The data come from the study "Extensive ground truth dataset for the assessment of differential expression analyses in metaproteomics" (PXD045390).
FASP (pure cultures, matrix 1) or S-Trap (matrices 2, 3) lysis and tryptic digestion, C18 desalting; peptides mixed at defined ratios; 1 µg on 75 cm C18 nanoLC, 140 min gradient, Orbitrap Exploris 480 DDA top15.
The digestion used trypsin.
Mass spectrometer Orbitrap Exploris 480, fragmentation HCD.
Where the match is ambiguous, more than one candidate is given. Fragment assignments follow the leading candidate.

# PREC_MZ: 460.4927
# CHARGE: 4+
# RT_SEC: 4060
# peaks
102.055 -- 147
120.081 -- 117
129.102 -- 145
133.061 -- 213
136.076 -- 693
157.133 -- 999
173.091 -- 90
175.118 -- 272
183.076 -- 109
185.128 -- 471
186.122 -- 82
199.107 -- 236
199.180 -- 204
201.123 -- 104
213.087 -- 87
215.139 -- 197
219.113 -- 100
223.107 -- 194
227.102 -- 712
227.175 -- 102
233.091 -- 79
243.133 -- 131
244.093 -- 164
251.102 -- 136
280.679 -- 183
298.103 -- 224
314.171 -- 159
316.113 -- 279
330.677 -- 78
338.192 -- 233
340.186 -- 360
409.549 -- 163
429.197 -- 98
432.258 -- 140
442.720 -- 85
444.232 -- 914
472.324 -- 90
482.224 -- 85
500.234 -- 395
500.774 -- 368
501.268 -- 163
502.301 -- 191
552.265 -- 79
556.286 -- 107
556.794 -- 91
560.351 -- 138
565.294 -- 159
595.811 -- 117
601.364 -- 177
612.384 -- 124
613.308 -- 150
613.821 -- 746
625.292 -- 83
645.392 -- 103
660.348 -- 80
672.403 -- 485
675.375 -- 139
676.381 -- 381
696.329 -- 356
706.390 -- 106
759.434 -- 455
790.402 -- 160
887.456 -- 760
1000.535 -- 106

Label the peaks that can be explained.
y1 (175.118); y3 (432.258); y4 (560.351); y4 2+ (280.679); y5 (675.375); y5 2+ (338.192); y6 (790.402); y7 (887.456); y7 2+ (444.232); y8 (1000.535); y8 2+ (500.774); y9 2+ (565.294); y10 2+ (613.821); y10 3+ (409.549); b2 (185.128); b3 (314.171); b5 (500.234); y9-H2O 2+ (556.286); b5-H2O (482.224); a2 (157.133); int(PE-CO) (199.107); int(PD) (213.087); int(LE-CO) (215.139); int(PE) (227.102); int(LE) (243.133); int(EAD-H2O) (298.103); int(EAD) (316.113); int(LPE) (340.186); int(LEAD) (429.197); int(DKKE) (501.268); int(PELPD) (552.265); E immonium (102.055)

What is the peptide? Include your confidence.
ALEADLPELPDDKKER, 99%